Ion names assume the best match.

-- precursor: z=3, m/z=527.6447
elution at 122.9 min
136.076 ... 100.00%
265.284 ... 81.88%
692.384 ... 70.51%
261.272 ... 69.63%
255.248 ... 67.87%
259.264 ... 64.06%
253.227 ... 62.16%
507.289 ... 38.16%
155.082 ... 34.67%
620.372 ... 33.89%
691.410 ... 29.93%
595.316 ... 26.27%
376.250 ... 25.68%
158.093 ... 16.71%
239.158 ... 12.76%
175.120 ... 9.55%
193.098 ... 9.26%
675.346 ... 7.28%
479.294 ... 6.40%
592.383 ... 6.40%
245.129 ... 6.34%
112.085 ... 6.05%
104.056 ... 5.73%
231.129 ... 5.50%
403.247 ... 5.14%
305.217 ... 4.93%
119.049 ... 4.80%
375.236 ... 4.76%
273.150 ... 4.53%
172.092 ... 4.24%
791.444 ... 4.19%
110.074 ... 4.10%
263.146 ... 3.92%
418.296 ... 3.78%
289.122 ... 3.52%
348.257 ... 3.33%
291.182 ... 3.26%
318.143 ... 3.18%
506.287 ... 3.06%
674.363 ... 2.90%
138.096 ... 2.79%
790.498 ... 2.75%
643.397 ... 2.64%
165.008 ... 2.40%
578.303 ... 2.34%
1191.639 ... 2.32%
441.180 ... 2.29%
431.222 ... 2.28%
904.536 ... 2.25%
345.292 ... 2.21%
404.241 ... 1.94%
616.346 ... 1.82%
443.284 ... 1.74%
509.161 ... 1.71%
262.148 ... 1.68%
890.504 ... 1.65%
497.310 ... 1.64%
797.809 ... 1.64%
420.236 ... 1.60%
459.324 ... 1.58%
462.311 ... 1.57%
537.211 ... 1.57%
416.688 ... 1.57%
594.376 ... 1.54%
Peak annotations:
175.120 y1
262.148 y2
375.236 y3
595.316 y5
791.444 y7
890.504 y8
376.250 b1
507.289 b2
620.372 b3
691.410 b4
158.093 y1-NH3
674.363 y6-H2O
675.346 y6-NH3
348.257 a1
479.294 a2
592.383 a3
155.082 PG internal
245.129 MI internal
318.143 PGY internal
112.085 imm. R-NH3
136.076 imm. Y
Proposed sequence: (tmtpro)-AMIAVVPGYISR
Reliability: 99%
Mods: a TMTpro tag on the N-terminus | Chemical formula: C66[13C]7H122N16[15N]2O18S | Calculated mass: 1579.9081 Da | Explained intensity: 41% | Bonds covered: 9 of 11 | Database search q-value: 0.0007 | Observed mass: 1579.912 Da | Cleavage: one end was not made by the enzyme

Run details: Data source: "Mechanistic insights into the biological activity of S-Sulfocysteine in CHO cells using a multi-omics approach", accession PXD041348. The biological source of the sample is Cricetulus griseus. Experimental condition: run type: fraction series; strain: CHO-K1 GS; material: cells; extract: tryptic peptides, high pH reversed-phase fraction; fraction: fraction 4. enzyme=trypsin. What were the spectra measured on? timsTOF Pro.